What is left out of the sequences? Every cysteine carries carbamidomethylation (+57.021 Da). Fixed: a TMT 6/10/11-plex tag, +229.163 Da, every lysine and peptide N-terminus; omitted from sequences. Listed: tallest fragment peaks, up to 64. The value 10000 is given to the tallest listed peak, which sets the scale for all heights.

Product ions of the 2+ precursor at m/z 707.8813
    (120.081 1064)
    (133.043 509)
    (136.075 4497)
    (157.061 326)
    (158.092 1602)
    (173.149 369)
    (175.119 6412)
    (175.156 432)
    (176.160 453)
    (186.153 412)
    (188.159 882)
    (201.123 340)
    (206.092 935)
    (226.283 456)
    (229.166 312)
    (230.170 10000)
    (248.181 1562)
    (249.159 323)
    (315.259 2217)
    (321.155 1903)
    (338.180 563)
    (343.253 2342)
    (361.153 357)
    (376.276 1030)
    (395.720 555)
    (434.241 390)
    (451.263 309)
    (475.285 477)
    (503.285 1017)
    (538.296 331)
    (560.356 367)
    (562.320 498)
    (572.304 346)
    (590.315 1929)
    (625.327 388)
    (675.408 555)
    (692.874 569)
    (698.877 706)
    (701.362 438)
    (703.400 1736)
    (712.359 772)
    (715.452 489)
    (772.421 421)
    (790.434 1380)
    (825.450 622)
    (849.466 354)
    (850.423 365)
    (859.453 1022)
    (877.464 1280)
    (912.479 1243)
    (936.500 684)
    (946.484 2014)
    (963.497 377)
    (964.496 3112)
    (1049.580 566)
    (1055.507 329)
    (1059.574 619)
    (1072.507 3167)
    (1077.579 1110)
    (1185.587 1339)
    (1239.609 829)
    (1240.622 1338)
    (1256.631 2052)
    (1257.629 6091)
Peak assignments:
m/z 175.119: y(1)
m/z 338.180: y(2)
m/z 451.263: y(3)
m/z 538.296: y(4)
m/z 625.327: y(5)
m/z 712.359: y(6)
m/z 825.450: y(7)
m/z 912.479: y(8)
m/z 1072.507: y(9)
m/z 343.253: b(1)
m/z 503.285: b(2)
m/z 590.315: b(3)
m/z 703.400: b(4)
m/z 790.434: b(5)
m/z 877.464: b(6)
m/z 964.496: b(7)
m/z 1077.579: b(8)
m/z 158.092: y(1)-NH3
m/z 321.155: y(2)-NH3
m/z 434.241: y(3)-NH3
m/z 572.304: b(3)-H2O
m/z 772.421: b(5)-H2O
m/z 859.453: b(6)-H2O
m/z 946.484: b(7)-H2O
m/z 1059.574: b(8)-H2O
m/z 315.259: a(1)
m/z 475.285: a(2)
m/z 562.320: a(3)
m/z 675.408: a(4)
m/z 849.466: a(6)
m/z 936.500: a(7)
m/z 1049.580: a(8)
m/z 698.877: precursor-H2O++
m/z 201.123: SL internal
m/z 361.153: CSL internal
m/z 133.043: imm C(cam)
m/z 136.075: imm Y
m/z 230.170: cleaved tag
Interpretation: LCSLSSSLYR [0.99]
Mods: only the fixed ones; Theoretical neutral mass: 1413.7489 Da; Explained intensity: 71%; Backbone bonds with an ion: 9 of 9; Protein match: Schlafen family member 11 (SLFN11, Q7Z7L1); Organism: Homo sapiens; Neutral mass: 1413.748 Da; Residues the ladder does not order: none

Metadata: Organism of origin: Homo sapiens. Peptides were generated by digestion with trypsin. Instrument: Orbitrap Fusion, HCD.